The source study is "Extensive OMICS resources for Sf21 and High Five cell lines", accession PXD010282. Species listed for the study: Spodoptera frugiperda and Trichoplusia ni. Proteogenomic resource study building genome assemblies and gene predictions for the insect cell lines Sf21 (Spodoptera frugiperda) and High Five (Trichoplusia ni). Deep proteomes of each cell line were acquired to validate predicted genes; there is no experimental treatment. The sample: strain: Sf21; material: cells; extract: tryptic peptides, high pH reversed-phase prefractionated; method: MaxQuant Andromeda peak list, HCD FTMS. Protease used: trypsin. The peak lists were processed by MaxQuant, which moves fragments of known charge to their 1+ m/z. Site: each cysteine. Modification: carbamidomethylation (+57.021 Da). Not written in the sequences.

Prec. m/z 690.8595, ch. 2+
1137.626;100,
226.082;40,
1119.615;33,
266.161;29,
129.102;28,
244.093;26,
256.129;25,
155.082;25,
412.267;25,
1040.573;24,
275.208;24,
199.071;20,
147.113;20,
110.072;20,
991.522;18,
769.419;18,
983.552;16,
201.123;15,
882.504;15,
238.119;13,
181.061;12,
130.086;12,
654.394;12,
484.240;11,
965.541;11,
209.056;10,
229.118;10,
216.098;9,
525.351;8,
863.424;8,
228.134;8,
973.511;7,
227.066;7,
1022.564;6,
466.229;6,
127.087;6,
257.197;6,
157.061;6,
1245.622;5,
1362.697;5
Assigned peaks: 147.113 [y1+ +K], 275.208 [y2+ +K], 412.267 [y3+ +H], 525.351 [y4+ +I], 654.394 [y5+ +E], 769.419 [y6+ +D], 882.504 [y7+ +L], 983.552 [y8+ +T], 1040.573 [y9+ +G], 1137.626 [y10+ +P], 244.093 [b2+ +EN], 129.102 [y1-H2O+], 130.086 [y1-NH3+], 257.197 [y2-H2O+], 965.541 [y8-H2O+], 1022.564 [y9-H2O+], 1119.615 [y10-H2O+], 226.082 [b2-H2O+], 227.066 [b2-NH3+], 216.098 [a2+], 127.087 [int PG-CO], 155.082 [int PG], 201.123 [int LD-CO], 229.118 [int LD], 238.119 [int PGT-H2O], 256.129 [int PGT], 266.161 [int HK], 484.240 [int PGTLD], 110.072 [immonium H]
Putative peptide: ENPGTLDEIHKK
P(correct): 99%
Elemental formula: C59H97N17O21 | Calculated mass: 1379.7045 Da | Precursor mass error: -0.0 ppm | Bonds covered: 10 of 11 | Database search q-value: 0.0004 | Residues whose order the peaks leave open: E1-N2